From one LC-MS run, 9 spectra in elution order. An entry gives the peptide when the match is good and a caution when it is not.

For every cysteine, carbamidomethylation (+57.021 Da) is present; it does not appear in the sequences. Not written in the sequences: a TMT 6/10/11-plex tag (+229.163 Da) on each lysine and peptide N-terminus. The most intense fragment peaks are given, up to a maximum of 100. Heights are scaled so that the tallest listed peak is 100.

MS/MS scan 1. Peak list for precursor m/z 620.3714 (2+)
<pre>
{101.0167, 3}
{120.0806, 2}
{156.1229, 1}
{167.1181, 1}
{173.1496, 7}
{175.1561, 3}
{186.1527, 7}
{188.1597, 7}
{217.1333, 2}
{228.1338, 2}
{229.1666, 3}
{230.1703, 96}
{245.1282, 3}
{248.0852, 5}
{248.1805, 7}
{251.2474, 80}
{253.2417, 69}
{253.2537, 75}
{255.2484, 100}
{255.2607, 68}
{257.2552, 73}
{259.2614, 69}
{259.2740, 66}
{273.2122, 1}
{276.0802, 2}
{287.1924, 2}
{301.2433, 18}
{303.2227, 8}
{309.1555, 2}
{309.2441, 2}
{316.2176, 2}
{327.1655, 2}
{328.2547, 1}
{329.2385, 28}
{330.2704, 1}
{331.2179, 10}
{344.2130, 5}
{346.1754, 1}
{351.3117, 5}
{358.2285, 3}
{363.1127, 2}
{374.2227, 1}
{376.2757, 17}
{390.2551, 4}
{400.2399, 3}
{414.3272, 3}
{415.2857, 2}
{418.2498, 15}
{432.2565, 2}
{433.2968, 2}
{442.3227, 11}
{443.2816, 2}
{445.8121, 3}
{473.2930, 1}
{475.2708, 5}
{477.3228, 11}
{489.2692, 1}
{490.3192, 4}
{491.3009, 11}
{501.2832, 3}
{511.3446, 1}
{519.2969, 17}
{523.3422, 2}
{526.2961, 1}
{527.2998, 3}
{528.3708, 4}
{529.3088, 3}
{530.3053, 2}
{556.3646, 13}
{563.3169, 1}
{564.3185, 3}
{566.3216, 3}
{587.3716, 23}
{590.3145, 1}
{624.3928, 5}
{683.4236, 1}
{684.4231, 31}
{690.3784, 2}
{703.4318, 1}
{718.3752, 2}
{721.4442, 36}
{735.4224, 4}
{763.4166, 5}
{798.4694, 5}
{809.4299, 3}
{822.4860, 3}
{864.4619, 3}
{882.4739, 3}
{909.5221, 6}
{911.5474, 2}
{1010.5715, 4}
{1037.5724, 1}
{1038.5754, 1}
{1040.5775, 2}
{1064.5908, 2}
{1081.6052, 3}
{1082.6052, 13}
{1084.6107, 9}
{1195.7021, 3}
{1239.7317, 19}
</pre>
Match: TSTPFTK
Confidence in the match: fairly confident
Modified residues: only the fixed ones
Matched intensity: 23%
From protein: Vitellogenin domain-containing protein (MGAL_10B060088, A0A8B6F476)
Residues: 2118-2124
Residues the ladder does not order: none
Matched peaks:
ion	m/z
imm F	120.0806
whole tag	230.1703
a1	303.2227
b1	331.2179
y1	376.2757
a2	390.2551
b2-H2O	400.2399
b2	418.2498
y2	477.3228
a3	491.3009
b3-H2O	501.2832
b3	519.2969
y3	624.3928
y4-H2O	703.4318
y4	721.4442
a5	735.4224
b5	763.4166
y5	822.4860
b6	864.4619
y6	909.5221
parent	1239.7317

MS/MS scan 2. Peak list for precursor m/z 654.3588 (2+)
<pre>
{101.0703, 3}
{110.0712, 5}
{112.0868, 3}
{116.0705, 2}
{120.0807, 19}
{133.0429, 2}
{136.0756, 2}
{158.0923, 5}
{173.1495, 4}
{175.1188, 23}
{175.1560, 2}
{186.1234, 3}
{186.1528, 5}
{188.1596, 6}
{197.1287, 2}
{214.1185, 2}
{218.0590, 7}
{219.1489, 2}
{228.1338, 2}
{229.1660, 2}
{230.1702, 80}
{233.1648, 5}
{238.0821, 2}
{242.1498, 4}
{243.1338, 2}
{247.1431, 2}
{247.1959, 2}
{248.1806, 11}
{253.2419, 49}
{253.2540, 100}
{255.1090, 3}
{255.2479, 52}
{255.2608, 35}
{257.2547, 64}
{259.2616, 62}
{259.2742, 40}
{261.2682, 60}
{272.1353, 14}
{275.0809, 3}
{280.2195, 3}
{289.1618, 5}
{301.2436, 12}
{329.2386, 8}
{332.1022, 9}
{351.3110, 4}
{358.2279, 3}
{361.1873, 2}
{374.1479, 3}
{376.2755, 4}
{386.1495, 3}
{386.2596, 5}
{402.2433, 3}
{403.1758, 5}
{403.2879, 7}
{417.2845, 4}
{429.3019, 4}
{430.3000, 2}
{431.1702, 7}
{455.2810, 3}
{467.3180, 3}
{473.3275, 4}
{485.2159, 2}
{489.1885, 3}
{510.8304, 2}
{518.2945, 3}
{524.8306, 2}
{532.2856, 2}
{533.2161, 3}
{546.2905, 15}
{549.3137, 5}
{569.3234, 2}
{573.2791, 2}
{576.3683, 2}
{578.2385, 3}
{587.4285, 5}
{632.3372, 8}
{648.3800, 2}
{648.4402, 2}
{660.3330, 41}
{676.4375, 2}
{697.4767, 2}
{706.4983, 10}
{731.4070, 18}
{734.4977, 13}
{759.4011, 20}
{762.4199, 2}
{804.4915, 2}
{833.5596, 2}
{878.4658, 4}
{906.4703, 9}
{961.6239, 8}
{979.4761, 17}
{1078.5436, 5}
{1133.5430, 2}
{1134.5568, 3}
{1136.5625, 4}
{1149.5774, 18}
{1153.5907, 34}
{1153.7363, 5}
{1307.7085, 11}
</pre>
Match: EEATVFLNR
Confidence in the match: doubtful
Matched peaks:
ion	m/z
imm R-NH3	112.0868
imm F	120.0807
y1-NH3	158.0923
y1	175.1188
whole tag	230.1702
y2-NH3	272.1353
y2	289.1618
y3	402.2433
y4-NH3	532.2856
y4	549.3137
a4	632.3372
y5	648.3800
b4	660.3330
y6-H2O	731.4070
b5	759.4011
b6	906.4703
parent	1307.7085

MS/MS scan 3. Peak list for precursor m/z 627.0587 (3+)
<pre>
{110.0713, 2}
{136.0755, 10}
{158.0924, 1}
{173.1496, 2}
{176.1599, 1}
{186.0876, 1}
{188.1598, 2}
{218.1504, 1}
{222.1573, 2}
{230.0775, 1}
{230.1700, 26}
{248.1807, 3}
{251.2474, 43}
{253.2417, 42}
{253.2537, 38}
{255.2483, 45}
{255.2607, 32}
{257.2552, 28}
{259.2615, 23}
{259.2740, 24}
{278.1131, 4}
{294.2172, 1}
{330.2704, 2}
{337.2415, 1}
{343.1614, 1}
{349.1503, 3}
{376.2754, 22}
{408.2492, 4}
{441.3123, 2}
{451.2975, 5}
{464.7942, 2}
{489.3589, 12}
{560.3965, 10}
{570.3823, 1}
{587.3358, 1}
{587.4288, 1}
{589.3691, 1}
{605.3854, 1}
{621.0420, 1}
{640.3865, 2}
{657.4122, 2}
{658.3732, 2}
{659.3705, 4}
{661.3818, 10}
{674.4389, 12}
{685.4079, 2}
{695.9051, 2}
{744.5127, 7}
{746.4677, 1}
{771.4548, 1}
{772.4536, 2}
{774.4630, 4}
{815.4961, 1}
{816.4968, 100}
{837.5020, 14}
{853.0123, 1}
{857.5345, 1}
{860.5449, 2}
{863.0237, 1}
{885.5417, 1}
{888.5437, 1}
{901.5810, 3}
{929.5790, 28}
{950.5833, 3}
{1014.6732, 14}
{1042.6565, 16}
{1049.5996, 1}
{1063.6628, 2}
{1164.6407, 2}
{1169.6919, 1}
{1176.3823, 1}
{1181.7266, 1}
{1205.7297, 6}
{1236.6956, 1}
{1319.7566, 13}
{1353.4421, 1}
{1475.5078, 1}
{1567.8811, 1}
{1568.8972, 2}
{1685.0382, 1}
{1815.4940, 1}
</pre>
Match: no peptide assigned

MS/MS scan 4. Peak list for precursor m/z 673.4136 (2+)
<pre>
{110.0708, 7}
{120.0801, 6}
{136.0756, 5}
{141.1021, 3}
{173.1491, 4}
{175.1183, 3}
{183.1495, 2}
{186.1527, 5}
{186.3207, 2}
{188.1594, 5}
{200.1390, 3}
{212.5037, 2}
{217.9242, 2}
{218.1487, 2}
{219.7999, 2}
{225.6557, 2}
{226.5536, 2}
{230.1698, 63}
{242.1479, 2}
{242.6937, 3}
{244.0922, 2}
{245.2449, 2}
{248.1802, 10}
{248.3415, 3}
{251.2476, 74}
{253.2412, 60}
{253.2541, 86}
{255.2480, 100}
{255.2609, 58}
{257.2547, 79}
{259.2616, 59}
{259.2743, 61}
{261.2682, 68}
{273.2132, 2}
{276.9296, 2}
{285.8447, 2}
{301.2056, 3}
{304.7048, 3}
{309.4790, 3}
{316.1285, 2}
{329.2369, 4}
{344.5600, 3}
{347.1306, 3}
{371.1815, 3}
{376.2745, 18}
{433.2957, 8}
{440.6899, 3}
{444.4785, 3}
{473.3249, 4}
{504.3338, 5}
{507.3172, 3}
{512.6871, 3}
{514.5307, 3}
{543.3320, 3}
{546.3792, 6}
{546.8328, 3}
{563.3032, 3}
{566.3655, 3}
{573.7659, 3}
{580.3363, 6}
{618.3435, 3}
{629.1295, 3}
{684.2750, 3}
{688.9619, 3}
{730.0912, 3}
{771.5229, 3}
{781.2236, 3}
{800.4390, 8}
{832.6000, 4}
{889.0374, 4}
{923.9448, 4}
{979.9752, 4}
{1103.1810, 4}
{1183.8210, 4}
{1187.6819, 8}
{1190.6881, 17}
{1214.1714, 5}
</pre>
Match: unknown

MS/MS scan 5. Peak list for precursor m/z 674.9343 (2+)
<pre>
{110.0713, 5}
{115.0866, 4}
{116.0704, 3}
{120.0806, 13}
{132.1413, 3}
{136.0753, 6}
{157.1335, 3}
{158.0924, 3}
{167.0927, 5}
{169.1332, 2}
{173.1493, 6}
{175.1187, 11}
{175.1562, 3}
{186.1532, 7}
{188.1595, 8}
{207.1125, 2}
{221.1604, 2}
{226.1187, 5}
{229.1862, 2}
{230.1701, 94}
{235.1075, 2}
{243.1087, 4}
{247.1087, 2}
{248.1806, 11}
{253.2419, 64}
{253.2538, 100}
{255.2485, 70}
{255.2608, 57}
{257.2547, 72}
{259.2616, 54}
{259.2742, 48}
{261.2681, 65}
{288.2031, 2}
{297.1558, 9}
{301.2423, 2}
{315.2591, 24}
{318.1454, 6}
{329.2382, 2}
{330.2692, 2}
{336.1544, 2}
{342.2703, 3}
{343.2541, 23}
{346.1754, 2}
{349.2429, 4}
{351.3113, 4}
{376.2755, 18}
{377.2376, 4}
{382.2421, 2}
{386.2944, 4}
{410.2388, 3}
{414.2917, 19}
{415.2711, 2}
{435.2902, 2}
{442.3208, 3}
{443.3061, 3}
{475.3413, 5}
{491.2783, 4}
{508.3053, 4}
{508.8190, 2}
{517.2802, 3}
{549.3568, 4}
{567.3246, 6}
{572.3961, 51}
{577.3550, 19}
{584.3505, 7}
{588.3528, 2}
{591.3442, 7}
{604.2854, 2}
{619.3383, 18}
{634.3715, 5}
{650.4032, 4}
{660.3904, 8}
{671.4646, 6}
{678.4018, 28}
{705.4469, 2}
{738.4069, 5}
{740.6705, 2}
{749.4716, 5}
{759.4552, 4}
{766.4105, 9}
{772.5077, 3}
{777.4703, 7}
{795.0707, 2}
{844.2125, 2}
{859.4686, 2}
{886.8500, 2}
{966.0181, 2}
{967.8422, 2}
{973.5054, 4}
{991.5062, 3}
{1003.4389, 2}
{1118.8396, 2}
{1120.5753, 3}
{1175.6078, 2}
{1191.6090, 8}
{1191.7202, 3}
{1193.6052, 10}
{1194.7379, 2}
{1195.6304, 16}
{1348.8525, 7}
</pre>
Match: IAYTVPVK
Confidence in the match: fairly confident
Modified residues: only the fixed ones
Matched intensity: 29%
From protein: Insulysin (MGAL_10B062710, A0A8B6DTU3)
Residues: 262-269
Residues the ladder does not order: none
Matched peaks:
ion	m/z
imm Y	136.0753
whole tag	230.1701
a1	315.2591
b1	343.2541
y1	376.2755
a2	386.2944
b2	414.2917
y2	475.3413
a3	549.3568
y3	572.3961
b3	577.3550
a4	650.4032
b4-H2O	660.3904
y4	671.4646
b4	678.4018
a5	749.4716
b5-H2O	759.4552
y5	772.5077
b5	777.4703
parent	1348.8525

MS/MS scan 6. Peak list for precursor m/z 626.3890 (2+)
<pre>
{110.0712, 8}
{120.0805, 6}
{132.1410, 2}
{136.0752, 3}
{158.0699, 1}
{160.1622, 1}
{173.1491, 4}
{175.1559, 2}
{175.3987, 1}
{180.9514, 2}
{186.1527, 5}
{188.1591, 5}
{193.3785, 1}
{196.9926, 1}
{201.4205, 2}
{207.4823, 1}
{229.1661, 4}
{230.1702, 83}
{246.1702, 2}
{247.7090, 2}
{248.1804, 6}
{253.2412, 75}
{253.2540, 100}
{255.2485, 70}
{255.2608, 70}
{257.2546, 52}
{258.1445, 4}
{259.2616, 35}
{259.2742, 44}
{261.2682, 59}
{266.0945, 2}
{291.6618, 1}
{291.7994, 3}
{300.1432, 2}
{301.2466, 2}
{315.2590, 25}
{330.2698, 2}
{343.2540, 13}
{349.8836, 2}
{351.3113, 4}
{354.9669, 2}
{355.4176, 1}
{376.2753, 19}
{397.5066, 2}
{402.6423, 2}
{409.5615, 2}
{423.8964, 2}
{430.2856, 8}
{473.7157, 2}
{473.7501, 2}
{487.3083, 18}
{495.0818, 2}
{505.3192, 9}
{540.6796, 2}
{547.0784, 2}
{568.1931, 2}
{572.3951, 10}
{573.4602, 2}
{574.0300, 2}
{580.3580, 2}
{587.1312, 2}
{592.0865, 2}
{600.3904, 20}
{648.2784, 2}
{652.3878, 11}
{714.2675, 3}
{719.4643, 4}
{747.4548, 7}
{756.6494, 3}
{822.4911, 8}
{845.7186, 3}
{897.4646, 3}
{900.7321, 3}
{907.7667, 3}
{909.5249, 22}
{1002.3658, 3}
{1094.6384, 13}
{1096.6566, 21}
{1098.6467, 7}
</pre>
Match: ISGLFEK
Confidence in the match: leaning
Matched peaks:
ion	m/z
imm F	120.0805
whole tag	230.1702
a1	315.2590
b1	343.2540
y1	376.2753
b2	430.2856
b3	487.3083
y2	505.3192
a4	572.3951
b4	600.3904
y3	652.3878
a5	719.4643
b5	747.4548
y5	822.4911
y6	909.5249

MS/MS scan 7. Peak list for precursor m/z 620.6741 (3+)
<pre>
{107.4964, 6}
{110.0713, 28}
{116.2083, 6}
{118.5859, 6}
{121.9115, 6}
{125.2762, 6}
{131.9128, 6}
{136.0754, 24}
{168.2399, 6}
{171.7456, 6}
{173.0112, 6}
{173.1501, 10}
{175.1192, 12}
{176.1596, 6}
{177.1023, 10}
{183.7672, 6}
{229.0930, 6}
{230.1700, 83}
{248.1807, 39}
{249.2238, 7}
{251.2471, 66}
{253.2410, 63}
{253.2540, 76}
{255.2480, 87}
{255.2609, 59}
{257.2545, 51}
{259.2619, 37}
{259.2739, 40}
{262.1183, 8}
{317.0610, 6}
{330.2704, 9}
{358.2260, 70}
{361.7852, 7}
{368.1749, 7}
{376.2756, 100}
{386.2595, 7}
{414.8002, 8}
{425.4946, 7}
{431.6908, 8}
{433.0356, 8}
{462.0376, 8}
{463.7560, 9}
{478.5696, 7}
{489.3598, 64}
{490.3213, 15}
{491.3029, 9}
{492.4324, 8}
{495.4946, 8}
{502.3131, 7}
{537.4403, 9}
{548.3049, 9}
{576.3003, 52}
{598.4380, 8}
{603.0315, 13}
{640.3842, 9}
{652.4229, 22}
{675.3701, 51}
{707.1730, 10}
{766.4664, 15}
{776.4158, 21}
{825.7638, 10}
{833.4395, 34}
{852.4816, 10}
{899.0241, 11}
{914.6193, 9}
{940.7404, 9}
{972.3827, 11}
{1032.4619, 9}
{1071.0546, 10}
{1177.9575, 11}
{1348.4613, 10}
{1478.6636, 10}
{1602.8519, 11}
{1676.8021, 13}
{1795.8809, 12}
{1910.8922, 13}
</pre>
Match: NTMVTGFNNYLK
Confidence in the match: confident
Modified residues: only the fixed ones
Matched intensity: 31%
From protein: G-protein coupled receptors family 3 profile domain-containing protein (MGAL_10B033372, A0A8B6HDD9)
Residues: 337-348
Residues the ladder does not order: N1-M3, F7-N8
Matched peaks:
ion	m/z
imm Y	136.0754
whole tag	230.1700
y1	376.2756
y2	489.3598
a3	548.3049
b3	576.3003
y3	652.4229
b4	675.3701
y4	766.4664
b5	776.4158
b6	833.4395

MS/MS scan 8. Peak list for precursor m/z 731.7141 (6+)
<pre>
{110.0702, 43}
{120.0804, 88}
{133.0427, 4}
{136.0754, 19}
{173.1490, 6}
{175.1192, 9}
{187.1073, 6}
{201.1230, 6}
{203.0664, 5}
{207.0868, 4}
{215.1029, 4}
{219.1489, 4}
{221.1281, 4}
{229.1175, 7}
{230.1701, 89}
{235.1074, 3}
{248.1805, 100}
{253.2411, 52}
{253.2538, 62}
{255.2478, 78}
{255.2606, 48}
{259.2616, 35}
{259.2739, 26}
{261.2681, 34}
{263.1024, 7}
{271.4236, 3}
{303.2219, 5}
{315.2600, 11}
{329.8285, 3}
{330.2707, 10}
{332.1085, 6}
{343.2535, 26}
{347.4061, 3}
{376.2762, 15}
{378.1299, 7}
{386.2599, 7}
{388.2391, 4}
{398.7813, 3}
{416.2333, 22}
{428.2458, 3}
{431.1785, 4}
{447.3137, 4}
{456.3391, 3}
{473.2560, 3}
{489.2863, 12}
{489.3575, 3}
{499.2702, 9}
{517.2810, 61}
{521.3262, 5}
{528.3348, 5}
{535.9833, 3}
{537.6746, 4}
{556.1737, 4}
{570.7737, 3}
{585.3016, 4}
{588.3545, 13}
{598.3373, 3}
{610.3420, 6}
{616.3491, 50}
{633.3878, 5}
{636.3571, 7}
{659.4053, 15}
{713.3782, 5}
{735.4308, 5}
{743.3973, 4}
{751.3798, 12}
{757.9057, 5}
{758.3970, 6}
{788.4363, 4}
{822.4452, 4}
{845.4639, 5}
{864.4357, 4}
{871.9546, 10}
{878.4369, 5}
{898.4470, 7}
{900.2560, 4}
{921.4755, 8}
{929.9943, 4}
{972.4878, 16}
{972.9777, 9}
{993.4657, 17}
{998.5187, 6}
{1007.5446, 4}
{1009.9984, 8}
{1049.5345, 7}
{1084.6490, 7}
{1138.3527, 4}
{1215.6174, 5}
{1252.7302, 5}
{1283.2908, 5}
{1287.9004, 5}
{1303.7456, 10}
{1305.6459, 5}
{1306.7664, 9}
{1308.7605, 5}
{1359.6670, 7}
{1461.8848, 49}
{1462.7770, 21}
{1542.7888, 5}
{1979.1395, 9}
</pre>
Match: no confident match

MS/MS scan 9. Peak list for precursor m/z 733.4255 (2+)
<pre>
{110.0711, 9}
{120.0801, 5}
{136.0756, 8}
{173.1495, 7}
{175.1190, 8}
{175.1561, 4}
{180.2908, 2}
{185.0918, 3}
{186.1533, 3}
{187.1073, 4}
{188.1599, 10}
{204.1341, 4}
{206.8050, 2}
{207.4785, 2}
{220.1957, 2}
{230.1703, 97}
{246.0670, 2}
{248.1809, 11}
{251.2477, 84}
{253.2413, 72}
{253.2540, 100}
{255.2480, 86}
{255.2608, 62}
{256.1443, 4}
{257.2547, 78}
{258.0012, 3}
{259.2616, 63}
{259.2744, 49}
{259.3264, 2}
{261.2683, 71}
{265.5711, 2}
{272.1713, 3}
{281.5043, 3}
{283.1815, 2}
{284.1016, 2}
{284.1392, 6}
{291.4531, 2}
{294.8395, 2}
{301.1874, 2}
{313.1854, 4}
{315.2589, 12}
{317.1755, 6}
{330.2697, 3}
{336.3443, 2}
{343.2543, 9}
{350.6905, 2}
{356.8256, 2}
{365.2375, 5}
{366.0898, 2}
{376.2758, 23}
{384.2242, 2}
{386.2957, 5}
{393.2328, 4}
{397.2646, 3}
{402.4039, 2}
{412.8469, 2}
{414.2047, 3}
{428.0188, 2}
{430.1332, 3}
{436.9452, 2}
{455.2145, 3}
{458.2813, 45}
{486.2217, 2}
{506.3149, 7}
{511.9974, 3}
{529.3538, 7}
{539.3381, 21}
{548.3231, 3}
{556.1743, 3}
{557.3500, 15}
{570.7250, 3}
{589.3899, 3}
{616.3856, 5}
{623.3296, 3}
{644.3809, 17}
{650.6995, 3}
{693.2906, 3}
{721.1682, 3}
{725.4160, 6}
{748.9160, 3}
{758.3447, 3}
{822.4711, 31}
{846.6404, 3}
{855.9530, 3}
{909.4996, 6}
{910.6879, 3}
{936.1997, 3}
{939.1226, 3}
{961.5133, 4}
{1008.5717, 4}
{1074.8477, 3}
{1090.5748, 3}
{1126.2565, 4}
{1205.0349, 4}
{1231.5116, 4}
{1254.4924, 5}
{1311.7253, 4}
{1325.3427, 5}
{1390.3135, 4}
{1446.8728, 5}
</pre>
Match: LDVSPWYK
Confidence in the match: fairly confident
Modified residues: only the fixed ones
Matched intensity: 25%
Residues the ladder does not order: none
Matched peaks:
ion	m/z
imm Y	136.0756
whole tag	230.1703
a1	315.2589
b1	343.2543
y1	376.2758
b2	458.2813
a3	529.3538
y2	539.3381
b3	557.3500
a4	616.3856
b4	644.3809
y3	725.4160
y4	822.4711
y5	909.4996
y6	1008.5717
b7	1090.5748

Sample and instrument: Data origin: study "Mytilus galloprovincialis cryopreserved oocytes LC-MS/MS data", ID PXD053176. Derived from Mytilus galloprovincialis. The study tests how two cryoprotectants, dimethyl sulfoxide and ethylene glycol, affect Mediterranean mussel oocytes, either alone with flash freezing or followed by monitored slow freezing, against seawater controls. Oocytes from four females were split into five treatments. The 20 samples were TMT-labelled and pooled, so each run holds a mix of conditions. Protease used: trypsin. Data were collected on LTQ Orbitrap Elite.